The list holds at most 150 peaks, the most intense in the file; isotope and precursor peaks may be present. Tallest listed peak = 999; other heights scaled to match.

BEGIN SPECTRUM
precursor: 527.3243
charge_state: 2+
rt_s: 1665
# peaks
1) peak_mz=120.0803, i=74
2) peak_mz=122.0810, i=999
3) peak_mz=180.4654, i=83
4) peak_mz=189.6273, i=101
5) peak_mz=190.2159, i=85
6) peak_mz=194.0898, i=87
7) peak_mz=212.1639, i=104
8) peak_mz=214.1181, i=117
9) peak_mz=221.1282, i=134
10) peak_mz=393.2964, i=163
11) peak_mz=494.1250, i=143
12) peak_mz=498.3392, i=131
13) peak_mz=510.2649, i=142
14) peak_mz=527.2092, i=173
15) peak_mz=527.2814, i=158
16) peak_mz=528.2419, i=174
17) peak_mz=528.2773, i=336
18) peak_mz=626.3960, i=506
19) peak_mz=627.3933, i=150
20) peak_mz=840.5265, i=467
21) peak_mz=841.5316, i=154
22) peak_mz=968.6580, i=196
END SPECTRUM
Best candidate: VNTLQLLPR - 90%
Modifications: none
Molecular formula: C47H84N14O13
Matched intensity: 29%
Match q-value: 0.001
Observed mass: 1052.634 Da
Order not fixed by the main ion series: V1-N2, T3-L4, L6-R9
Fragment assignments: y5 = 626.3960, y7 = 840.5265, y7 iso1 = 841.5316, y4 = 498.3392, b2 = 214.1181

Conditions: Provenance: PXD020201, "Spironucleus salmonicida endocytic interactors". Derived from Spironucleus salmonicida. The sample: extract: native anti-HA co-immunoprecipitation eluate. The peptides come from proteins digested with trypsin. Data were collected on Orbitrap Fusion Lumos.